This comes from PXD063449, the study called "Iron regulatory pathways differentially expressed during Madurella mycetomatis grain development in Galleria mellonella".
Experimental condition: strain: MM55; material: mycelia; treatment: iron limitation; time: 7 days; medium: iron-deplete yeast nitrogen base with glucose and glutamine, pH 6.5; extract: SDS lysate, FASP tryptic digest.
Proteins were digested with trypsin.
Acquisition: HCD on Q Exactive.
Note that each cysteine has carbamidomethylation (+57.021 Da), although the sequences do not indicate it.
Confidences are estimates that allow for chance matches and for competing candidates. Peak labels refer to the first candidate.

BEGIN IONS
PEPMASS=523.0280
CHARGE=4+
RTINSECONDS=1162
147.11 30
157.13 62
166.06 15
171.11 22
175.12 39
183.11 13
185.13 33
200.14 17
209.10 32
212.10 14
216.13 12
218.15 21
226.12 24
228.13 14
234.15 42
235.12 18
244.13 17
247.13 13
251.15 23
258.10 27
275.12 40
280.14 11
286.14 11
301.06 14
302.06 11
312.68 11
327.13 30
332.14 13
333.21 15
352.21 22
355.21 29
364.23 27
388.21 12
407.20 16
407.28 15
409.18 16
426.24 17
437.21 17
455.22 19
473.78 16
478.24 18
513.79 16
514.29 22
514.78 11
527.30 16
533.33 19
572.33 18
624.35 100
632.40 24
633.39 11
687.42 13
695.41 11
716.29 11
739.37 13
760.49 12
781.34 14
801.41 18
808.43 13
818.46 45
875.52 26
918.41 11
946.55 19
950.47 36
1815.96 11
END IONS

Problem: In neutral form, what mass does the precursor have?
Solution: Subtract 1.00728 from the m/z and multiply the result by 4: 2088.083 Da.

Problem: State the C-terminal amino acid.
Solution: Lysine [K].

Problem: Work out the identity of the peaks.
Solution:
* 147.11 = y1 +K
* 218.15 = y2 +A
* 355.21 = y3 +H
* 426.24 = y4 +A
* 527.30 = y5 +T
* 624.35 = y6 +P
* 312.68 = y6 2+
* 739.37 = y7 +D
* 247.13 = y7 3+
* 950.47 = y9 +PN
* 185.13 = b2 +LA
* 200.14 = y2-H2O
* 157.13 = a2
* 280.14 = int. AHA
* 327.13 = int. PND
* 364.23 = int. IIH
* 388.21 = int. IHH
* 407.20 = int. PTAH
* 455.22 = int. PDKN
* 478.24 = int. HPDK

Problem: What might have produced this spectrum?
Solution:
1. LAIIHHPDKNPNDPTAHAK - 99%

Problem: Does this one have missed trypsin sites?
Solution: Cleavage was missed after K9, for a total of 1.

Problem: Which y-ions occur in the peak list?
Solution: y1, y2, y3, y4, y5, y6, y7 and y9.

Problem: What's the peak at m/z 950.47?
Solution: What appears at m/z 950.47 is y9, namely the last 9 residues (PNDPTAHAK), charge 1+.